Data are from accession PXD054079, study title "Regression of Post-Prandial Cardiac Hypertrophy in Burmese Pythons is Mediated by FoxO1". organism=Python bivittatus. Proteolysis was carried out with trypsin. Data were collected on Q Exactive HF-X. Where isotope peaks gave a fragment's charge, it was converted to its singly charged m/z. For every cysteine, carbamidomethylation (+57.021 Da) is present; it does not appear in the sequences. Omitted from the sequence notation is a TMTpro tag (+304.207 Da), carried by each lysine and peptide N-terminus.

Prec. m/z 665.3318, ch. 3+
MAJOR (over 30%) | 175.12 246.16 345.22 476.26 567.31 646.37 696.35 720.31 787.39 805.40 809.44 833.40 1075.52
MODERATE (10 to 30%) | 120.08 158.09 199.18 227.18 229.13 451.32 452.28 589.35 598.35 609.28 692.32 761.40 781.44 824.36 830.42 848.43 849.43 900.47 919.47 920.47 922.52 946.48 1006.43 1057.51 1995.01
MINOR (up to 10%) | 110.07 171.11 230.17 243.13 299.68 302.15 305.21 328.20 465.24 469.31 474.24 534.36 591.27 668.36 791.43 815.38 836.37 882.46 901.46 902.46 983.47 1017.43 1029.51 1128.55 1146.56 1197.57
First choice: FDEILEASDGIMVAR with an aluminium ion in place of three protons (+23.958 Da) (unlocalised) [fairly high]
Observed mass: 1992.974 Da
Peak labels: imm(F) at 120.08 | y1-17 at 158.09 | internal GI at 171.11 | y1 at 175.12 | internal IL-28 at 199.18 | internal IL at 227.18 | y2-17 at 229.13 | internal EI at 243.13 | y2 at 246.16 | internal GIM at 302.15 | cleaved tag at 305.21 | y3-17 at 328.20 | y3 at 345.22 | b1 at 452.28 | y4 at 476.26 | y5 at 589.35 | b2 at 591.27 | y6 at 646.37 | a3 at 692.32 | b3 at 720.31 | y7 at 761.40 | a4 at 805.40 | b4-18 at 815.38 | y8-18 at 830.42 | b4 at 833.40 | y8 at 848.43 | y9-18 at 901.46 | y9-18+i at 902.46 | y9 at 919.47 | b5 at 946.48 | b6-18 at 1057.51 | b6 at 1075.52 | b7-18 at 1128.55 | b7 at 1146.56